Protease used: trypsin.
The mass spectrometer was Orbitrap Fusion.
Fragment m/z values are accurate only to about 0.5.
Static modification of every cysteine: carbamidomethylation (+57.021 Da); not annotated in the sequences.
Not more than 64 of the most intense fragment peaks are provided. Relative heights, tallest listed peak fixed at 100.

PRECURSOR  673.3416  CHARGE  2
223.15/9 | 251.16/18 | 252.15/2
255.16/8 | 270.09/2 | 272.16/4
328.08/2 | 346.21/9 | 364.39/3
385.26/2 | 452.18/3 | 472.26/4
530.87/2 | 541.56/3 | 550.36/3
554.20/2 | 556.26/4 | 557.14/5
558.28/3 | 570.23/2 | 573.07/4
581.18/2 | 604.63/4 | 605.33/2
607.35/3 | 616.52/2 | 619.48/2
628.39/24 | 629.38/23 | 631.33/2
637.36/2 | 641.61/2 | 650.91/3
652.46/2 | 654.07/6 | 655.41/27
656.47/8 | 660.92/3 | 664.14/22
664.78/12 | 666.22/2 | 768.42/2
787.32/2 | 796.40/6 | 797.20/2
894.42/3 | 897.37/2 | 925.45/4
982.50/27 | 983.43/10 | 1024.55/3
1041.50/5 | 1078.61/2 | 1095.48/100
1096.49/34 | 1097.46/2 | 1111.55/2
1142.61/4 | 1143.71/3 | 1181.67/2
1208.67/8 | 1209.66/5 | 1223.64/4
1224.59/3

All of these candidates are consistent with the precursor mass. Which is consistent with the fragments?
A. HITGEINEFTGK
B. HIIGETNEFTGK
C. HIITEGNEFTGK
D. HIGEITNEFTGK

Answer: B
The number of matched b and y ions is 10 for A, 15 for B, 12 for C and 12 for D.

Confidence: near certain
Ions assigned: y4 = 452.18; y7 = 796.40; y8 = 925.45; y9 = 982.50; y10 = 1095.48; y11 = 1208.67; b2 = 251.16; b3 = 364.39; b5 = 550.36; b8 = 894.42; b9 = 1041.50; b10 = 1142.61; y10-17 = 1078.61; b3-18 = 346.21; b9-17 = 1024.55; b11-18 = 1181.67; a2 = 223.15; parent-18(2+) = 664.14; y9 isotope = 983.43; y10 isotope = 1096.49; y11 isotope = 1209.66